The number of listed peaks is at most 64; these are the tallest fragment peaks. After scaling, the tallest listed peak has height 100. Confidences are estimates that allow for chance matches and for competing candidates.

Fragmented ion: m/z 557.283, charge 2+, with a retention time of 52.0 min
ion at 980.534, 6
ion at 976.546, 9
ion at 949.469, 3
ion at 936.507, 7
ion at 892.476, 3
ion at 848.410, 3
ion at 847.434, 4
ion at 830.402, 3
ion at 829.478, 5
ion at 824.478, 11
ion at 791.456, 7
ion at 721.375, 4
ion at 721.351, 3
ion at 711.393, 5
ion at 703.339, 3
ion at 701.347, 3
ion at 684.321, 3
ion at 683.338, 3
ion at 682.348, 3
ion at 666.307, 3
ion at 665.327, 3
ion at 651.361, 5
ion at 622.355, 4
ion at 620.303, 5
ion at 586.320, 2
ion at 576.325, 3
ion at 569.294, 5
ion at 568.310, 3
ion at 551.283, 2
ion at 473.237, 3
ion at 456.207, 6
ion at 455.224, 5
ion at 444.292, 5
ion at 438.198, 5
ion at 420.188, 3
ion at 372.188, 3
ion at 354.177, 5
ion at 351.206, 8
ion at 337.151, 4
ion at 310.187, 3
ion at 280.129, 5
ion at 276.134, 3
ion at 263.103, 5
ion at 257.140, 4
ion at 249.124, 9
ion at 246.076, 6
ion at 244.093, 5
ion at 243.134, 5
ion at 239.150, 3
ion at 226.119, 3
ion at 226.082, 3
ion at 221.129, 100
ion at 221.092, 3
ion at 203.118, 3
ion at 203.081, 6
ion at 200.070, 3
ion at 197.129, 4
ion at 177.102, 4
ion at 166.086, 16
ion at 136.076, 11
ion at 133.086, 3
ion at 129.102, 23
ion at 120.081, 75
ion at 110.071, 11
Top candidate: TFQDKTLNF
Certainty: 99%
Not ruled out: none in contention
Theoretical neutral mass: 1112.5502 Da
Share of listed intensity explained: 51%
Bond coverage: 6 of 8
From protein: Metastasis-associated in colon cancer protein 1 (MACC1, Q6ZN28)
Neutral mass: 1112.551 Da
Stretches of unproven order: T1-F2, Q3-D4
Fragment matches:
ion	m/z
a2+	221.129
immonium F	120.081
y1+	166.086
b2+	249.124
y2-NH3+	263.103
int QD	244.093
y2+	280.129
b5+	620.303
y7-H2O+	847.434
y5+	622.355
y7-NH3+	848.410
b6-H2O+	703.339
int FQ	276.134
b6+	721.351
int QDKT	473.237
int QDK	372.188

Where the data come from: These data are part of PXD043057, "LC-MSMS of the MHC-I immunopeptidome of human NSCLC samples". The sample comes from Homo sapiens. Sample details: material: lung tumor tissue; clinical group: non-small cell lung carcinoma; extract: MHC class I immunoprecipitation (W6/32), eluted peptides. Take into account that no protease digestion was applied to these peptides. The mass spectrometer used for acquisition was orbitrap.